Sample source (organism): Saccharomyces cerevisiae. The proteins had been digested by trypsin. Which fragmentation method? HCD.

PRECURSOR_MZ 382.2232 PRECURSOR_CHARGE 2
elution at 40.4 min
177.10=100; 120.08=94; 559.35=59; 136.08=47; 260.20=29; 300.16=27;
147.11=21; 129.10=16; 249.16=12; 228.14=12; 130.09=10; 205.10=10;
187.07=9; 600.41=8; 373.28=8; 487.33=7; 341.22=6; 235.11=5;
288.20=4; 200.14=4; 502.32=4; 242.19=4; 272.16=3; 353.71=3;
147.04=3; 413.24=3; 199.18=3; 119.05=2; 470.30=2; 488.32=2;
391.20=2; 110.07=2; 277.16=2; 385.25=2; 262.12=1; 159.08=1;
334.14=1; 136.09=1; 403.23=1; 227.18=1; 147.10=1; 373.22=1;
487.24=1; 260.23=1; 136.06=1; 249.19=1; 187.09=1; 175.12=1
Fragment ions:
m/z 147.11: y1+
m/z 260.20: y2+
m/z 373.28: y3+
m/z 502.32: y4+
m/z 559.35: y5+
m/z 353.71: y6++
m/z 205.10: b2+
m/z 262.12: b3+
m/z 129.10: y1-H2O+
m/z 130.09: y1-NH3+
m/z 242.19: y2-H2O+
m/z 187.09: b2-H2O+
m/z 177.10: a2+
m/z 373.22: precursor-H2O++
m/z 159.08: internal GE-CO
m/z 187.07: internal GE
m/z 199.18: internal IL-CO
m/z 227.18: internal IL
m/z 300.16: internal GEI
m/z 334.14: internal FGE
m/z 413.24: internal GEIL
m/z 120.08: immonium F
Top hit: GFGEILK
Match confidence: confident
Calculated monoisotopic mass: 762.4276 Da
Bond coverage: 6 of 6
Protein's organism: Saccharomyces cerevisiae
Residues the ladder does not order: none